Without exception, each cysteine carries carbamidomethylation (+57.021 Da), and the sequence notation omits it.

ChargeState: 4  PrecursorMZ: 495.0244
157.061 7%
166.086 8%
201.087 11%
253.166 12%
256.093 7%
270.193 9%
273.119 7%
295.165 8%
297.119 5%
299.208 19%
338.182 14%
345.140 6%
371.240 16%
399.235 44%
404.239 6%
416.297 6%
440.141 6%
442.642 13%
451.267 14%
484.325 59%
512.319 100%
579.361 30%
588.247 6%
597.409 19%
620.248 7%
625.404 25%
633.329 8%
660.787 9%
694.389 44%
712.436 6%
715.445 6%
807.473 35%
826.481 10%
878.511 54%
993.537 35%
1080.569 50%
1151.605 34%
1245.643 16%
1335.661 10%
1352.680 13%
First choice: LRELISNASDALDKIRY, 99%
Molecular formula: C86H145N25O28
Precursor mass error: -0.3 ppm
Bond coverage: 14 of 16
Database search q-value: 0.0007
Neutral mass: 1976.068 Da
Order taken from the database: L1-R2, R16-Y17
Peaks accounted for: {"b2-NH3": 253.166, "b2": 270.193, "SNA internal": 273.119, "y2": 338.182, "ASDA internal": 345.140, "a3": 371.240, "b3": 399.235, "y6++": 404.239, "y3": 451.267, "a4": 484.325, "b4": 512.319, "y4": 579.361, "a5": 597.409, "b5": 625.404, "y11++": 633.329, "y5": 694.389, "b6": 712.436, "y6": 807.473, "b7": 826.481, "y7": 878.511, "y8": 993.537, "y9": 1080.569, "y10": 1151.605, "y12-NH3": 1335.661, "y12": 1352.680}

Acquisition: The analysed material came from Caenorhabditis elegans. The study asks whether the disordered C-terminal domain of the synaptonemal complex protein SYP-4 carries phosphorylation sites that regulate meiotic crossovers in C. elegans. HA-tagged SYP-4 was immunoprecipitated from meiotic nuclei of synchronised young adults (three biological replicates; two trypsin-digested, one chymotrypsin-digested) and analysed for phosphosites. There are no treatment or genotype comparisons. Conditions of this sample: strain: syp-4::ha(ie29); gfp::cosa-1(meIs8); genotype: HA-tagged SYP-4, GFP-tagged COSA-1; material: meiotic nuclei from germline; time: young adult (48 hours after L1); medium: peptone-enriched nematode growth medium with E. coli OP50; treatment: bait: anti-HA antibody (SYP-4::HA); extract: anti-HA immunoprecipitation, in-gel digestion. Enzyme used for proteolysis: chymotrypsin.